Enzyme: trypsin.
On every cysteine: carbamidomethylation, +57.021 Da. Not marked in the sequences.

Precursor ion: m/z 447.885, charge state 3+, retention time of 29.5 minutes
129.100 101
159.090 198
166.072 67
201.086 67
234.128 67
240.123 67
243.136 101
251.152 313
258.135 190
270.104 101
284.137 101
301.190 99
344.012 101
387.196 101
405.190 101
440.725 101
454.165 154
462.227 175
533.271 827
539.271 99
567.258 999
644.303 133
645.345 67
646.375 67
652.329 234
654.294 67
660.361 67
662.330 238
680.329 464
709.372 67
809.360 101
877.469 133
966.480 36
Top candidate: LHGSGDLEAWEK 90%
Explained intensity: 73%; Backbone bonds with an ion: 5 of 11; Observed mass: 1340.633 Da; Stretches of unproven order: L1-H2, G3-D6, W10-K12
Ion assignments: 462.227 y3 | 533.271 y4 | 662.330 y5 | 251.152 b2 | 567.258 b6 | 284.137 b6²⁺ | 680.329 b7 | 809.360 b8 | 405.190 b8²⁺ | 440.725 b9²⁺ | 129.100 y1-H2O | 258.135 y2-H2O | 644.303 y5-H2O | 201.086 internal-EA | 243.136 internal-LE | 159.090 immonium W